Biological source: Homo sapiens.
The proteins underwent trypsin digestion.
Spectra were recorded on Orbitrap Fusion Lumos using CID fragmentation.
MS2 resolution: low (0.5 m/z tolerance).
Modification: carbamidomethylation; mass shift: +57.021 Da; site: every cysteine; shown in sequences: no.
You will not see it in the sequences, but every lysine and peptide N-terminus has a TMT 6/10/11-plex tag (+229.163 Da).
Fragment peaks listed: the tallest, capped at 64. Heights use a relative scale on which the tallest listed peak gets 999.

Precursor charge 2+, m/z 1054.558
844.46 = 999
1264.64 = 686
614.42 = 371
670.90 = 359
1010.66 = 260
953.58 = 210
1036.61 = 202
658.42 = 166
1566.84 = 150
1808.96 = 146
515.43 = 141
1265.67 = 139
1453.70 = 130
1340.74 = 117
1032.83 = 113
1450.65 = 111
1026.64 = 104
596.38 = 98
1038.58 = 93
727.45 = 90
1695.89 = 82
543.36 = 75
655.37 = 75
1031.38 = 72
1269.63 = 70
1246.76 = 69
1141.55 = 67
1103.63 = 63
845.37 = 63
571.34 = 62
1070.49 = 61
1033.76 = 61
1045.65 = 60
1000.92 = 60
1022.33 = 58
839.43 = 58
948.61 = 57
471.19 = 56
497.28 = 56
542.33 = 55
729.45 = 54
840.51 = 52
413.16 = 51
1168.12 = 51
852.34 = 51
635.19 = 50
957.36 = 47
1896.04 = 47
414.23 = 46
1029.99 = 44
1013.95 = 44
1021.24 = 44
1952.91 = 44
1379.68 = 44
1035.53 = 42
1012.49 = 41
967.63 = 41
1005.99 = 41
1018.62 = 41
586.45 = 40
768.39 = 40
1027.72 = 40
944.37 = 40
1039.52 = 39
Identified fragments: 413.16 y4, 515.43 a3, 542.33 y5, 543.36 b3, 655.37 y6, 658.42 b4, 729.45 b5, 768.39 y7, 839.43 y8, 844.46 b6, 845.37 b6+i, 967.63 y9, 1038.58 y10, 1039.52 y10+i, 1045.65 precursor-H2O(2+), 1070.49 b8, 1141.55 b9, 1246.76 y12-H2O, 1264.64 y12, 1265.67 y12+i, 1269.63 b10, 1340.74 b11, 1379.68 y13, 1450.65 y14, 1453.70 b12, 1566.84 b13, 1695.89 b14, 1808.96 b15, 1896.04 b16, 1952.91 b17
Candidate: SILDADPEAQALLEISGH 0.99
Elemental formula: C89[13C]4H151N22[15N]O32 | Monoisotopic mass: 2107.1000 Da | Intensity explained: 56% | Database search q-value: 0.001 | Protein match: MTOR-associated protein MEAK7 (MEAK7, Q6P9B6) | Protein positions: 425-442 | Protein's organism: Homo sapiens | Order not fixed by the main ion series: S1-L3, P7-E8